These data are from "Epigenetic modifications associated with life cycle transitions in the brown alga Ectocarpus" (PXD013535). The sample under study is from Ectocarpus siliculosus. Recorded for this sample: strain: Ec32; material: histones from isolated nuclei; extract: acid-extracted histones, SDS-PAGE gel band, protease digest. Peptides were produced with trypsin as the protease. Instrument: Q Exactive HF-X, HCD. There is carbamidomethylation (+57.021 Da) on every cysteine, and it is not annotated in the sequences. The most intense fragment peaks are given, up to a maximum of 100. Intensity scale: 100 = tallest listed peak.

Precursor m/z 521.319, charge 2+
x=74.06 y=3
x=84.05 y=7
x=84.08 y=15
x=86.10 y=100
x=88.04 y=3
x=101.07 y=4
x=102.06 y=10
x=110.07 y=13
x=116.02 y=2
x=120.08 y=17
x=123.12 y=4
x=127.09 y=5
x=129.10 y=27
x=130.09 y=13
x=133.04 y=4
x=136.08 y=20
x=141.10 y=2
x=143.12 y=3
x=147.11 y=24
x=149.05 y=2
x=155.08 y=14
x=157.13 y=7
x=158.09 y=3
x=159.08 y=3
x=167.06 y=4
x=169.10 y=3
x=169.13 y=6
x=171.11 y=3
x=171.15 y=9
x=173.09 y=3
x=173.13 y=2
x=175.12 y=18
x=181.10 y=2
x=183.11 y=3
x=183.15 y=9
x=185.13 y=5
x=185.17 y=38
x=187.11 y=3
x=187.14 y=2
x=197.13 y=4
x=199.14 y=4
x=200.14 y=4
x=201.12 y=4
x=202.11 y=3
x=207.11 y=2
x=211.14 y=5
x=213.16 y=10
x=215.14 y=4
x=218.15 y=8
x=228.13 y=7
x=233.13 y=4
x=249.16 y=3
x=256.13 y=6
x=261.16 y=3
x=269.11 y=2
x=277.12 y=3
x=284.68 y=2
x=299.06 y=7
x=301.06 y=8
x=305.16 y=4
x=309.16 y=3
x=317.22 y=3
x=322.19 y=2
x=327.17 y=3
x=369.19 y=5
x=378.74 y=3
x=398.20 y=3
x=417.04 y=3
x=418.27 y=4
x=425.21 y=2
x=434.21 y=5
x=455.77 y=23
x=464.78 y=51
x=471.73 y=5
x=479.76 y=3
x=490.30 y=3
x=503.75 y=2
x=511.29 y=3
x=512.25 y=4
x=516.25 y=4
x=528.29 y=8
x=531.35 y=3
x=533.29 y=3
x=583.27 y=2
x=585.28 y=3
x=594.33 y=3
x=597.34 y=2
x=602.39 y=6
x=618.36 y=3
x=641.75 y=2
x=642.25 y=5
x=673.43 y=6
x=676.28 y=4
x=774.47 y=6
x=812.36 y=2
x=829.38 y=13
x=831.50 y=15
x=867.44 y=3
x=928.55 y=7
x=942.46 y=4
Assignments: {"y1 +K": 147.11, "y2 +A": 218.15, "y3 +V": 317.22, "y4 +T": 418.27, "y5 +L": 531.35, "y6 +A": 602.39, "y7 +A": 673.43, "y8 +T": 774.47, "y9 +G": 831.50, "y10 +P": 928.55, "y10++": 464.78, "b2 +IP": 211.14, "b6": 511.29, "y1-H2O": 129.10, "y1-NH3": 130.09, "y2-H2O": 200.14, "y2-NH3": 201.12, "y8-H2O++": 378.74, "y10-H2O++": 455.77, "a2": 183.15, "PGT internal": 256.13, "PGTA internal": 327.17, "PGTAA internal": 398.20, "imm T": 74.06, "imm K-NH3": 84.08, "imm L/I": 86.10}
Best hit: IPGTAALTVAK
Confidence in the match: confident, 99%
PTMs: none; Chemical formula: C47H84N12O14; Monoisotopic mass: 1040.6230 Da; Share of listed intensity explained: 47%; Bond coverage: 10 of 10; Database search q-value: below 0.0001; Source protein: Uncharacterized protein (Esi_0073_0139, D7G6E5); Location: 198-208; Organism: Ectocarpus siliculosus; Precursor neutral mass: 1040.623 Da